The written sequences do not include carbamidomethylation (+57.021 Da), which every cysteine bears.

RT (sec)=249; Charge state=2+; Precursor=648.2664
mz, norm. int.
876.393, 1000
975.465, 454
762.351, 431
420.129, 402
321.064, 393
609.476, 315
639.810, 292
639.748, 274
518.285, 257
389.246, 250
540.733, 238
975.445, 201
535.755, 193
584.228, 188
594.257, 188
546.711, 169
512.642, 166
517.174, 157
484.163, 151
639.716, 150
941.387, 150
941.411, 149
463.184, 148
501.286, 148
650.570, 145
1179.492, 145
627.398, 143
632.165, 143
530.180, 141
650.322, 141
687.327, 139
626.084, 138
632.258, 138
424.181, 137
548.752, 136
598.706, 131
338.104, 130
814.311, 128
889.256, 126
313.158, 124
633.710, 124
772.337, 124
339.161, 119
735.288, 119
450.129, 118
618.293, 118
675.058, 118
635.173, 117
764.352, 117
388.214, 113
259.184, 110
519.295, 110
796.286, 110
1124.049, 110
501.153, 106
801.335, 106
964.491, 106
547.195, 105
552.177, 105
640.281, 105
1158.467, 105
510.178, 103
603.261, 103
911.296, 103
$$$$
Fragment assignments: 876.393 y7, 975.465 y8, 762.351 y6, 420.129 b3, 321.064 b2, 639.748 p-NH3++, 518.285 y4, 389.246 y3, 632.165 b5-NH3
Sequences that fit:
1) CCVNDEENKK (prob. 98%)
Elemental formula: C49H82N16O21S2
Error: -7.7 ppm
Backbone bonds with an ion: 5 of 9
Neutral mass: 1294.518 Da
Termini: one end was not made by the enzyme
Order not fixed by the main ion series: D5-E6, N8-K10

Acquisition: Recorded for this sample: organism: Macaca fascicularis; material: sperm. Cleaved with trypsin. Run on timsTOF Pro.